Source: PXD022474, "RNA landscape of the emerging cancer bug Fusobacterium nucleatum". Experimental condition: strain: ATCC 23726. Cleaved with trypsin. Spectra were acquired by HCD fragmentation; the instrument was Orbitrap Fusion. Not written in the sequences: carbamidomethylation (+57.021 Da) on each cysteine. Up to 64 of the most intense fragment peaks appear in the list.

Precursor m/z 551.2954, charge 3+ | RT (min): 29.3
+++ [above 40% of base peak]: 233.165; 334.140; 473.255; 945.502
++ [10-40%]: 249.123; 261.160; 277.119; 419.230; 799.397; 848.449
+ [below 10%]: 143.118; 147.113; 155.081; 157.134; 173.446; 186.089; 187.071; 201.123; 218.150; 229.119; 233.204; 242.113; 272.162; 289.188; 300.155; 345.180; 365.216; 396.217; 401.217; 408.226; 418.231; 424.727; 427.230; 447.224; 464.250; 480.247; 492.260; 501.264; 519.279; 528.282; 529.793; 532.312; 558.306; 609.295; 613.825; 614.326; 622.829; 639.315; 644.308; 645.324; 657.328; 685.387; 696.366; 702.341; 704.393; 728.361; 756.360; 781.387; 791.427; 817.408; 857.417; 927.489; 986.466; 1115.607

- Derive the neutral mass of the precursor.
  With 1.00728 as the proton mass, (m/z − 1.00728) × 3 = 1650.864 Da.

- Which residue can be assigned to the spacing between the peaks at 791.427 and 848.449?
  The spacing of 57.022 matches glycine (G), whose residue mass is 57.021.

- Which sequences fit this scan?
  FLFEGLPGSGKTEAAK - 0.99

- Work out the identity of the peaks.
  y1 147.113, internal PG 155.081, internal EG 187.071, y2-NH3 201.123, y2 218.150, a2 233.165, internal PGS 242.113, internal FE-CO 249.123, b2 261.160, y3-NH3 272.162, internal FE 277.119, y3 289.188, internal EGL 300.155, internal FEG 334.140, y8^2 396.217, b3 408.226, y4 418.231, y9^2 424.727, internal PGSGK 427.230, internal LFEG 447.224, y10-H2O^2 464.250, y10^2 473.255, y5-H2O 501.264, y5 519.279, internal PGSGKT 528.282, y11^2 529.793, y12^2 558.306, y13-H2O^2 613.825, y13-H2O^2 13C 614.326, y13^2 622.829, y14^2 696.366, y7 704.393, y8 791.427, y9 848.449, y10-H2O 927.489, y10 945.502, y12 1115.607